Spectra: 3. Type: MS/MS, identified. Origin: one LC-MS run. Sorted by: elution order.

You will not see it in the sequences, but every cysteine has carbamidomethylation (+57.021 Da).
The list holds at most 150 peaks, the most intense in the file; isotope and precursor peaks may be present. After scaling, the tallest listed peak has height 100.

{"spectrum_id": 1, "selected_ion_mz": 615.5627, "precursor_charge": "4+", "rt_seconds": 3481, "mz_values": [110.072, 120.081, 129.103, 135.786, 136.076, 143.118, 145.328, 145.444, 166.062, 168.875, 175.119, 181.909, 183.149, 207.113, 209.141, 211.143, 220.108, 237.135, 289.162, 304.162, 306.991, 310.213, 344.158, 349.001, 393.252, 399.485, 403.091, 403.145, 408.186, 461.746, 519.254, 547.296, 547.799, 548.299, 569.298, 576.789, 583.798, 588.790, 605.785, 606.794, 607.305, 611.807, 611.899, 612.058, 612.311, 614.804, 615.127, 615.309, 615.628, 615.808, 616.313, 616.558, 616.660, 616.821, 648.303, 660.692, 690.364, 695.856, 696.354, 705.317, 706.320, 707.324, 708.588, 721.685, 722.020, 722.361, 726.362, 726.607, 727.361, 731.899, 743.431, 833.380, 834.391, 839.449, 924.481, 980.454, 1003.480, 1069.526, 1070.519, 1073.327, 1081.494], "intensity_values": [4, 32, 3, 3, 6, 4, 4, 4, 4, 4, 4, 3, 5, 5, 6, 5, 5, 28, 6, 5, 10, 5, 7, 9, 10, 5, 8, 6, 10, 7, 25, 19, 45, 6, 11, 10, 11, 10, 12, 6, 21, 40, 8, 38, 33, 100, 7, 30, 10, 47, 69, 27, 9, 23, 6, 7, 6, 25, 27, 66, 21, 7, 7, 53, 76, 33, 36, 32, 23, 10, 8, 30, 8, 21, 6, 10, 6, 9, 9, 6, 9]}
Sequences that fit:
1. QLHEFAITEPLVTFQGETENR 0.99
Fragment annotation: 705.317 y6 | 726.362 b6 | 120.081 F immonium | 833.380 y7 | 696.354 y12^2 13C | 695.856 y12^2 | 519.254 y4 | 727.361 b6 13C | 839.449 b7 | 706.320 y6 13C | 583.798 b10^2 | 980.454 y8 | 408.186 y7-18^2 | 731.899 b13-17^2 | 1069.526 b9 | 1081.494 y9 | 461.746 b8-18^2 | 344.158 y6-18^2 | 707.324 y6 13C2 | 289.162 y2 | 648.303 y5 | 310.213 internal-PLV | 175.119 y1 | 110.072 H immonium

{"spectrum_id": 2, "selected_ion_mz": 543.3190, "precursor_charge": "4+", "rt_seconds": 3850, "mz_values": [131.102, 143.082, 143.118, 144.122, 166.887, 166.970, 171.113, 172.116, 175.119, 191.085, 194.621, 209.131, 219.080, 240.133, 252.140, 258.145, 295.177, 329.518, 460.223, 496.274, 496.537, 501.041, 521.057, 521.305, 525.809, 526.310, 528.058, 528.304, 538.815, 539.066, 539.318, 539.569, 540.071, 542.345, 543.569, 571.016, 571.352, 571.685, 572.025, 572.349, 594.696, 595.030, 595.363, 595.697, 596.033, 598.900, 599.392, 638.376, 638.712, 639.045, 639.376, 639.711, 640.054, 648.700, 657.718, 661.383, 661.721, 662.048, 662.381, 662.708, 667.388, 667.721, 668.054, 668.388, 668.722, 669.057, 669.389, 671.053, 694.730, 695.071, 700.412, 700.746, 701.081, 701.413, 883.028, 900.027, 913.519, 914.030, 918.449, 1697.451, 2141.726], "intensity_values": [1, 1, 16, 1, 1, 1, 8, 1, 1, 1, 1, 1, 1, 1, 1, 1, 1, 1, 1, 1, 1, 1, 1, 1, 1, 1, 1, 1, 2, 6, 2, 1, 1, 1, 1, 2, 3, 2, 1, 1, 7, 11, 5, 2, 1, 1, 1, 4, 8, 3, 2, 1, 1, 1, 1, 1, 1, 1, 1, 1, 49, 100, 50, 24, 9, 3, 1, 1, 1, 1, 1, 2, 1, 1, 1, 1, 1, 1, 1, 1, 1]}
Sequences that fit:
1. AVSMASAARELVIQRLSLVR 0.90
Fragment annotation: 667.721 y18^3 13C | 668.054 y18^3 13C2 | 667.388 y18^3 | 668.388 y18^3 13C3 | 143.118 a2 | 595.030 y16^3 13C | 638.712 y17^3 13C | 171.113 b2 | 594.696 y16^3 | 539.066 prec-17^4 | 595.363 y16^3 13C2 | 638.376 y17^3 | 639.045 y17^3 13C2 | 571.352 y15^3 13C | 571.016 y15^3 | 700.746 y19^3 13C | 571.685 y15^3 13C2 | 539.318 prec-17^4 13C | 538.815 prec-18^4 | 595.697 y16^3 13C3 | 639.376 y17^3 13C3 | 144.122 a2 13C | 258.145 b3 | 700.412 y19^3 | 701.081 y19^3 13C2 | 175.119 y1 | 539.569 prec-17^4 13C2 | 191.085 internal-SM-28 | 219.080 internal-SM | 572.025 y15^3 13C3 | 143.082 internal-AA | 883.028 y16-17^2 | 172.116 b2 13C | 701.413 y19^3 13C3 | 240.133 b3-18 | 460.223 b5 | 598.900 y10^2

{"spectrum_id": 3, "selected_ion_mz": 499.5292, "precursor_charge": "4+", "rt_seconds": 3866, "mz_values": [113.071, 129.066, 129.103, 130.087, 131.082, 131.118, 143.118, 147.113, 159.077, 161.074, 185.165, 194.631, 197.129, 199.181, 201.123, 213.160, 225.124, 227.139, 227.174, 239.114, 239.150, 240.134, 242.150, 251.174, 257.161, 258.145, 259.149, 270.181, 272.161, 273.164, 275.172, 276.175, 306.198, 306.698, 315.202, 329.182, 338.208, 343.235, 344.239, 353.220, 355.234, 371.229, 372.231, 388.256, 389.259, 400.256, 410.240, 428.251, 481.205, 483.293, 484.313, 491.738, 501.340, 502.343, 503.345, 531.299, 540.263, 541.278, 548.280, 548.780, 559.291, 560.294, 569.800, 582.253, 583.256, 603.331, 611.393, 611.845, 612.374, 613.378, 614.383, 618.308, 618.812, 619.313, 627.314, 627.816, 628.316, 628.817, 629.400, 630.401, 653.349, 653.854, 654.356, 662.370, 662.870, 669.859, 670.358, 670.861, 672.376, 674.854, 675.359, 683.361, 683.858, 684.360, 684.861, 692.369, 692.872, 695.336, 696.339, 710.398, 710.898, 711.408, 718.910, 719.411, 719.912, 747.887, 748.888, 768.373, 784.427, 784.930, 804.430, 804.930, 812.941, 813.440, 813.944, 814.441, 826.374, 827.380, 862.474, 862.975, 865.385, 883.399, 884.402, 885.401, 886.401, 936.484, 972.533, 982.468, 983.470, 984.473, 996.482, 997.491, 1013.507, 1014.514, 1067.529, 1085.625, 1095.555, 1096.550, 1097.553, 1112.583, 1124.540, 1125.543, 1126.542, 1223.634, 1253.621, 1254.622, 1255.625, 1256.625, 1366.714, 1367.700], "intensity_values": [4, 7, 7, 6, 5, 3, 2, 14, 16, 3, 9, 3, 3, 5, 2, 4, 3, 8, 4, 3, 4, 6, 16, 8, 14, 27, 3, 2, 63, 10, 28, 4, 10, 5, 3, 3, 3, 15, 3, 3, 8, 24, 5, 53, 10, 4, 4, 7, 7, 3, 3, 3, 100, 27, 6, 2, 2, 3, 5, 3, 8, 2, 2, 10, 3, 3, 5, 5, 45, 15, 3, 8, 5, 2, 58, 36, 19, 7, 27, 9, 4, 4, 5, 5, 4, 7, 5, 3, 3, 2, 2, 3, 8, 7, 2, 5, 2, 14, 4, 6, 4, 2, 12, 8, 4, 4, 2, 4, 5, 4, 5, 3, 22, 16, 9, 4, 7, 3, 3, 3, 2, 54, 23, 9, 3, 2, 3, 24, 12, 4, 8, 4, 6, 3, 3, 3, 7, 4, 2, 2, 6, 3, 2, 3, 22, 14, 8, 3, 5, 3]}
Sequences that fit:
1. TGLVGMLTHLDDLQLIQK 0.99
Fragment annotation: 501.340 y4 | 272.161 b3 | 627.314 b12^2 | 388.256 y3 | 612.374 y5-17 | 627.816 b12^2 13C | 275.172 y2 | 629.400 y5 | 502.343 y4 13C | 258.145 y2-17 | 371.229 b4 | 1253.621 b12 | 812.941 y14^2 | 628.316 b12^2 13C2 | 159.077 b2 | 242.150 internal-LQ | 813.440 y14^2 13C | 343.235 a4 | 613.378 y5-17 13C | 257.161 y2-18 | 147.113 y1 | 1254.622 b12 13C | 718.910 y12^2 | 389.259 y3 13C | 273.164 b3 13C | 813.944 y14^2 13C2 | 185.165 internal-LV-28 | 630.401 y5 13C | 355.234 internal-LQL | 1255.625 b12 13C2 | 559.291 b6 | 251.174 y4^2 | 683.858 b13^2 | 618.308 b12-18^2 | 719.411 y12^2 13C | 428.251 b5 | 684.360 b13^2 13C | 129.103 y1-18 | 481.205 internal-HLDD | 628.817 b12^2 13C3 | 710.398 y12-17^2 | 130.087 y1-17 | 503.345 y4 13C2 | 804.430 b15^2 | 662.370 y11^2 | 611.845 y10^2 | 654.356 y11-17^2 13C | 131.082 a2 | 784.427 y13^2 | 618.812 b12-18^2 13C | 199.181 internal-LI-28 | 372.231 b4 13C | 1366.714 b13 | 662.870 y11^2 13C | 400.256 a5 | 747.887 b14^2 | 276.175 y2 13C | 719.912 y12^2 13C2 | 410.240 b5-18 | 710.898 y12-17^2 13C | 814.441 y14^2 13C3 | 653.854 y11-17^2 | 213.160 internal-LV | 227.174 internal-LI | 784.930 y13^2 13C | 353.220 b4-18 | 804.930 b15^2 13C | 541.278 b6-18 | 315.202 y5^2 | 1256.625 b12 13C3 | 672.376 b7 | 862.474 y15^2 | 344.239 a4 13C | 614.383 y5-17 13C2 | 862.975 y15^2 13C | 259.149 y2-17 13C | 239.114 internal-TH | 483.293 internal-QLIQ | 972.533 y8 | 484.313 y4-17 | 1085.625 y9 | 194.631 y3^2 | 603.331 y10-17^2 | 560.294 b6 13C | 270.181 internal-GLV | 674.854 b13-18^2 | 675.359 b13-18^2 13C | 684.861 b13^2 13C2 | 619.313 b12-18^2 13C2 | 531.299 a6 | 569.800 b11^2

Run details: The sample comes from Homo sapiens. The proteins had been digested by trypsin. How were the ions fragmented? By HCD.